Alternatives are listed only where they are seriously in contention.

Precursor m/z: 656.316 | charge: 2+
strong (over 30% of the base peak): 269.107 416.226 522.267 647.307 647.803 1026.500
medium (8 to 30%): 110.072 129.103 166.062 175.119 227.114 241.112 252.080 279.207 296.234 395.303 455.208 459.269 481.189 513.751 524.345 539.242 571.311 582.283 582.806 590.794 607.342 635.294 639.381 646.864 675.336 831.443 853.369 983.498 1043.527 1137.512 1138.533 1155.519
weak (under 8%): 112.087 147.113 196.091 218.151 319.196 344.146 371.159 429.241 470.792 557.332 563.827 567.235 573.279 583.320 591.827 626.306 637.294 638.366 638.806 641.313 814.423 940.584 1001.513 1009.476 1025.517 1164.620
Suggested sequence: MHPDRSELGNR 99%
Mods: none
Molecular formula: C52H86N20O18S
Theoretical neutral mass: 1310.6150 Da
Share of listed intensity explained: 63%
Bonds covered: 6 of 10
Source protein: Glutamate--tRNA ligase (gltX, Q6LYI0)
Location: 424-434
Neutral mass: 1310.617 Da
Fragment assignments:
ion	m/z
y1	175.119
y4	459.269
y6	675.336
y7	831.443
y7^2	416.226
y9	1043.527
y9^2	522.267
y10^2	590.794
b2	269.107
b4	481.189
b5	637.294
b7	853.369
b10	1137.512
y7-NH3	814.423
y9-H2O	1025.517
y9-NH3	1026.500
y9-NH3^2	513.751
y10-NH3^2	582.283
a2	241.112
parent-H2O^2	647.307
parent-NH3^2	647.803
immonium H	110.072
immonium R-NH3	112.087

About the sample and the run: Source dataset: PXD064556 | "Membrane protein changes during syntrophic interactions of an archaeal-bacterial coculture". The study covers Nitratidesulfovibrio vulgaris str. Hildenborough and Methanococcus maripaludis S2. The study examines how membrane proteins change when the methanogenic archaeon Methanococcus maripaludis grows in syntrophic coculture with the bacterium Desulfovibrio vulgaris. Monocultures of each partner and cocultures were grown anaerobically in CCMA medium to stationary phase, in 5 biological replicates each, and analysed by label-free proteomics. Recorded for this sample: treatment: monoculture; material: whole cells; medium: CCMA medium, anaerobic, 37 °C; time: stationary phase. Digestion of the proteins employed trypsin. MS/MS on Orbitrap Exploris 480, fragmentation by HCD.